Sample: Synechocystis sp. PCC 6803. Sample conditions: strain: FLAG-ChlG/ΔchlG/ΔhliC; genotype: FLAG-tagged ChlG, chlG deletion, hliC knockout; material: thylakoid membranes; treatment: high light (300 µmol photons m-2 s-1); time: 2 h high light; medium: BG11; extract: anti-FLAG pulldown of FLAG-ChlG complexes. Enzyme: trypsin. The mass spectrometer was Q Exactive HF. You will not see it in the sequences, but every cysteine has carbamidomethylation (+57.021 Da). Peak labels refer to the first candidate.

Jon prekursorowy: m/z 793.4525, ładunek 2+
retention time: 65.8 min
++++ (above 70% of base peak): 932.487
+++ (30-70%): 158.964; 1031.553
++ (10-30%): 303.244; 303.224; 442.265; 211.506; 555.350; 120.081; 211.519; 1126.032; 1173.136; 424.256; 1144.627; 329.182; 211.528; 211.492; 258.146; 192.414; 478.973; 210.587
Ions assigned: y8 (932.49), y9 +V (1031.55), y10 +I (1144.63), b3 +SLG (258.15), b4 +A (329.18), b5 +L (442.27), b6 +I (555.35), b5-18 (424.26), immonium F (120.08)
Suggested sequence: SLGALIVPNFDALQK (confidence 0.90)
Modifications: none; Calculated monoisotopic mass: 1584.8875 Da; Mass error: +1.8 ppm; Matched intensity: 49%; Bonds covered: 5 of 14; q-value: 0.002; Neutral mass: 1584.890 Da; Order not shown by the fragments: S1-G3, P8-K15